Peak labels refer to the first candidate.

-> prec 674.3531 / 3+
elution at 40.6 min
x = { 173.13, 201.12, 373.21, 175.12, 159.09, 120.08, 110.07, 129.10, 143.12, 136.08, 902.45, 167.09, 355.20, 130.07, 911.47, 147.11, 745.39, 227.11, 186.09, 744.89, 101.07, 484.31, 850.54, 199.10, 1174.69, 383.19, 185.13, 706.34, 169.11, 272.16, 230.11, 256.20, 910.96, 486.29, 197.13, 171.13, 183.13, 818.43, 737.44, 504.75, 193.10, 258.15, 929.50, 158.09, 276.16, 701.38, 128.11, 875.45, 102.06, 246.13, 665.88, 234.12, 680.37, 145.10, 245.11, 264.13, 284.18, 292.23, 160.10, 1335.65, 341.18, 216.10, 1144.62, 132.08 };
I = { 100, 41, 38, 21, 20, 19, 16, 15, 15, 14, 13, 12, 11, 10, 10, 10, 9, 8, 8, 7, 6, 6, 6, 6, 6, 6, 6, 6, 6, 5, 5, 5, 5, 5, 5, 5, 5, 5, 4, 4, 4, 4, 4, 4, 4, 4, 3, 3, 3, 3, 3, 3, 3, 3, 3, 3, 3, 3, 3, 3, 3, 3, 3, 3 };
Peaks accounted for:
147.11 → y1
276.16 → y2
373.21 → y3
486.29 → y4
680.37 → y5
701.38 → y12^2+
744.89 → y13^2+
818.43 → y14^2+
875.45 → y15^2+
910.96 → y16^2+
201.12 → b2
272.16 → b3
129.10 → y1-18
258.15 → y2-18
355.20 → y3-18
902.45 → y16-17^2+
173.13 → a2
158.09 → internal AN-28
186.09 → internal AN
216.10 → internal SAG
102.06 → E immonium
110.07 → H immonium
120.08 → F immonium
745.39 → y13^2+ isotope
911.47 → y16^2+ isotope
Candidate: SLANFSAGEHTILH(+57.02)LPEK
ID confidence: good
Runners-up: n/a
Explained intensity: 59%
Bond coverage: 10 of 17
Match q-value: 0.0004
Protein's organism: Homo sapiens
Precursor neutral mass: 2020.037 Da

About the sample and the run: This sample is of Homo sapiens origin. Sample conditions: strain: U2OS; material: cells; genotype: stable expression of 3xFlag-tagged C3orf33; treatment: anti-Flag affinity purification; medium: DMEM high glucose with 10% FBS; extract: anti-Flag bead eluate (3xFlag peptide competition). Peptides were generated by digestion with trypsin. The mass spectrometer used for acquisition was Q Exactive.